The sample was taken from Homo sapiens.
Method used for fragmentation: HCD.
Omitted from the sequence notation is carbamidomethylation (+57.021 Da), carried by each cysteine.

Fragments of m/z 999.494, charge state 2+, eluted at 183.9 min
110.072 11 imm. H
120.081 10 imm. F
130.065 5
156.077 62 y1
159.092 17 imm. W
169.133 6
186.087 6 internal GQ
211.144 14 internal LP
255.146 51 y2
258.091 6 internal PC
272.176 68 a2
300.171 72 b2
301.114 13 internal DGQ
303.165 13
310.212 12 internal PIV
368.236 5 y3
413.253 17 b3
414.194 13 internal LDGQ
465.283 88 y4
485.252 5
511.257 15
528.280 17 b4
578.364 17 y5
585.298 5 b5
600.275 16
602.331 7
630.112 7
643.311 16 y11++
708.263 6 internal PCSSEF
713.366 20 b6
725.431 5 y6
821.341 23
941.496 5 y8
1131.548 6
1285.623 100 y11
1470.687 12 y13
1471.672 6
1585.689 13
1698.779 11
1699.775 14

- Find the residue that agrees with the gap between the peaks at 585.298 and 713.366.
  Gap: 128.068 | Match: glutamine (Q) | Residue mass: 128.059

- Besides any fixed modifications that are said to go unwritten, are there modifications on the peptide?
  No, none.

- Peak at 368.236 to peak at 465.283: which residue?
  Observed difference: 97.047. Matching residue: proline (P). Residue mass: 97.053.

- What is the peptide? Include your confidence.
  WLLDGQPCSSEFLPIVH (confident)

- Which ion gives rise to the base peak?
  At m/z 1285.623 the ion is y11, which denotes the last 11 residues (PCSSEFLPIVH), charge 1+.